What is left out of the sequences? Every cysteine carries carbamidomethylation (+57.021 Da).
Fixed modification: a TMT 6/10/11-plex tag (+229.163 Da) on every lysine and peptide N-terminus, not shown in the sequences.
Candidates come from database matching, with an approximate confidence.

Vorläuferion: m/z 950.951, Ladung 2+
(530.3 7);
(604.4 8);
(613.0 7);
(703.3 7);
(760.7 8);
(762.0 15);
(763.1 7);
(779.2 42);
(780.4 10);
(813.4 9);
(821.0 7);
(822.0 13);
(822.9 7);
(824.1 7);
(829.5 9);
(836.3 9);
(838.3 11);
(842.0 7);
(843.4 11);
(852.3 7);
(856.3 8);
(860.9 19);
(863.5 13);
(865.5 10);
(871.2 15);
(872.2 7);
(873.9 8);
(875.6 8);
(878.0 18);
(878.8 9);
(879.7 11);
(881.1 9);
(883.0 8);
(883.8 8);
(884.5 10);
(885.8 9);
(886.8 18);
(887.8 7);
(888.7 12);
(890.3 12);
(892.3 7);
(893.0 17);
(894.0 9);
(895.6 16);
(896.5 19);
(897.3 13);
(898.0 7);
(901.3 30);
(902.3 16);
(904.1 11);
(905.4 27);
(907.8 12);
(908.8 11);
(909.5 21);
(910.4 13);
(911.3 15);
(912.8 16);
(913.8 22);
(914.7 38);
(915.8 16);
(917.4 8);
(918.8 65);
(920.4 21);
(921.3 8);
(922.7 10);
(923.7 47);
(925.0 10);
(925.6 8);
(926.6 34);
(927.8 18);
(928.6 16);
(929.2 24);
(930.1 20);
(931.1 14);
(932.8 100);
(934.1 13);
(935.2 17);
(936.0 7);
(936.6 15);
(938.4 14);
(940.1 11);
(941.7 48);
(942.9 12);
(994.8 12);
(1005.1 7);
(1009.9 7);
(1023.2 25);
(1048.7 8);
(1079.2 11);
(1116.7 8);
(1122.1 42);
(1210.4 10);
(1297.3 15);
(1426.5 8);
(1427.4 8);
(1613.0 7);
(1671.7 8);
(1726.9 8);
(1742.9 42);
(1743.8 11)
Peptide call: GGMESMSNVPYVMNR
Posterior probability: 80%
Precursor neutral mass: 1899.887 Da
Annotation:
ion	m/z
b4	604.4
y6	779.2
b6	822.0
b6 M+1	822.9
precursor-H2O++	941.7
b8-H2O	1005.1
b8	1023.2
y9	1079.2
b9	1122.1
y10	1210.4
y11	1297.3
y12	1426.5
y12 M+1	1427.4

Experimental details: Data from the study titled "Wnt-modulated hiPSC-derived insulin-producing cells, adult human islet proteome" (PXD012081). The sample was prepared from Homo sapiens. Sample details: run type: fraction series; material: hiPSC-derived pancreatic endocrine cells and adult pancreatic islets (mixed in TMT pool); extract: basic pH reversed-phase peptide fraction. Proteins were proteolysed with trypsin. Fragmentation was carried out by CID, with Orbitrap Fusion as the instrument. Fragment masses are of low resolution, good to about 0.5 m/z.